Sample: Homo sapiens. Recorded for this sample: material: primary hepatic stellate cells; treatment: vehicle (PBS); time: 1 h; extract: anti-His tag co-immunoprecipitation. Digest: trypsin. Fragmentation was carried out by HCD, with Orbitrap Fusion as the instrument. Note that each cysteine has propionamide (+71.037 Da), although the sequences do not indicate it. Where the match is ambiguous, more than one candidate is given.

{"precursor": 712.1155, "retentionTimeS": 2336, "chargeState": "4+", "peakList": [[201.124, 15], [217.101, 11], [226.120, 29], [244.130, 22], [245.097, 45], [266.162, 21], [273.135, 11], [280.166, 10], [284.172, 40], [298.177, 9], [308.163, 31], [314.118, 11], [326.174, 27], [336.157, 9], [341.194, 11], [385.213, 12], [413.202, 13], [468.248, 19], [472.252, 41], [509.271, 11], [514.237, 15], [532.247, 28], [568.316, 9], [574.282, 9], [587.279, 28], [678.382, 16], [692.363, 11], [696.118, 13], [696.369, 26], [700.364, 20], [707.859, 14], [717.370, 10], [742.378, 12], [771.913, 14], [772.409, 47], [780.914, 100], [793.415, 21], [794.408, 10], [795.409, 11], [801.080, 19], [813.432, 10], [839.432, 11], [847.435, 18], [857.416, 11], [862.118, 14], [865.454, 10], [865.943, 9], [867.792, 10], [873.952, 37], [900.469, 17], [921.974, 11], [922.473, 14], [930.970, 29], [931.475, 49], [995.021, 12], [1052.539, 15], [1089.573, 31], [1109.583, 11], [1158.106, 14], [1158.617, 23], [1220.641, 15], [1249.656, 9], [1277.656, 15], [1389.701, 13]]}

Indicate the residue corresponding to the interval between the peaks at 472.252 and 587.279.
The separation is 115.027, consistent with aspartate (D) at residue mass 115.027.

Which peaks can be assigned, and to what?
780.914 (y13²⁺), 931.475 (y15²⁺ 13C), 772.409 (y13-NH3²⁺), 245.097 (b2), 472.252 (y4), 284.172 (y2), 873.952 (y14²⁺), 930.970 (y15²⁺), 587.279 (y5), 532.247 (b5), 326.174 (internal PID), 696.369 (p-CH4SO⁴⁺ 13C), 244.130 (internal DK), 266.162 (y2-H2O), 793.415 (b8-CH4SO), 700.364 (y6), 801.080 (y20³⁺), 468.248 (b5-CH4SO), 847.435 (y7), 678.382 (b7-CH4SO), 201.124 (internal SL), 1220.641 (y10), 514.237 (b5-H2O), 1052.539 (y17²⁺), 707.859 (p-NH3⁴⁺), 771.913 (y13-H2O²⁺), 922.473 (y15-NH3²⁺), 413.202 (internal SPID), 696.118 (p-CH4SO⁴⁺), 742.378 (b7), 995.021 (y16²⁺), 385.213 (y3), 314.118 (b3-H2O), 217.101 (a2), 857.416 (b8), 921.974 (y15-H2O²⁺), 341.194 (internal PSR), 867.792 (y22³⁺), 280.166 (internal PSL-H2O), 865.454 (y14-NH3²⁺), 298.177 (internal PSL)

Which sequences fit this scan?
M[Oxidation]PSLSPIDKNWPSRPYLFLDSTHK
Confidence: 0.99
Alternatives: none close

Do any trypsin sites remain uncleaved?
Uncut after K9; total 1.

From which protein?
Unconventional myosin-Ib (MYO1B, O43795), residues 889 to 912.

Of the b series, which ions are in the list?
b2, b5, b7 and b8.